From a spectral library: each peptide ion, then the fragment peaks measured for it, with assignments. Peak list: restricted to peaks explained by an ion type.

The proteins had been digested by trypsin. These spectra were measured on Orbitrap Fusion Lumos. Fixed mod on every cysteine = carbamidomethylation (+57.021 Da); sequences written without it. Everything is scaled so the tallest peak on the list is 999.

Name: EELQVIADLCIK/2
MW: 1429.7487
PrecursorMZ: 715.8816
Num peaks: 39
101.071 70 Q immonium
102.055 24 a1
129.102 31 y1-H2O
130.086 31 y1-NH3
133.042 39 C(cam) immonium
147.113 61 y1
200.139 49 internal QV-CO
213.160 20 internal VI
228.134 41 internal QV
229.118 24 internal DL
231.097 207 a2
241.081 164 b2-H2O
242.150 379 internal LQ
246.125 42 internal LC-CO
259.092 518 b2
260.196 120 y2
274.122 71 internal LC
300.154 93 internal IAD
341.218 93 internal LQV
353.181 50 internal ELQ-H2O
354.165 252 b3-H2O
371.191 133 internal ELQ
372.175 119 b3
389.148 54 internal DLC
413.240 45 internal IADL
420.227 278 y3
460.184 109 internal ADLC
500.232 121 b4
533.311 334 y4
581.292 103 b5-H2O
599.302 74 b5
648.337 246 y5
719.374 613 y6
832.458 999 y7
931.526 700 y8
1041.577 125 y9-H2O
1042.560 203 y9-NH3
1059.583 203 y9
1172.665 74 y10
Certainty: secure, 99%

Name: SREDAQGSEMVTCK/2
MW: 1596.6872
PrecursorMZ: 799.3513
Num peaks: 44
102.054 17 E immonium
104.053 57 M immonium
129.102 75 y1-H2O
130.086 64 y1-NH3
133.043 58 C(cam) immonium
147.112 113 y1
201.122 16 internal VT
227.113 34 b2-NH3
234.089 18 internal TC-CO
262.085 112 internal TC
289.134 65 y2-H2O
290.115 16 y2-NH3
307.143 358 y2
408.190 273 y3
471.176 14 b4-NH3
488.209 151 b4
507.257 66 y4
546.225 20 b10 2+
559.247 27 b5
646.286 23 b12 2+
659.308 14 a6
687.305 79 b6
744.320 38 b7
790.346 50 precursor-H2O 2+
790.841 56 precursor-NH3 2+
813.345 21 b8-H2O
814.334 20 b8-NH3
831.353 29 b8
911.393 62 y8
932.403 84 a9
942.384 71 b9-H2O
960.399 509 b9
1063.442 108 a10
1091.441 351 b10
1110.489 24 y10
1162.512 301 a11
1173.489 15 b11-NH3
1190.508 224 b11
1263.556 134 a12
1273.549 56 b12-H2O
1291.544 137 b12
1423.596 24 a13
1451.578 22 b13
1597.688 999 precursor
Certainty: secure, 98%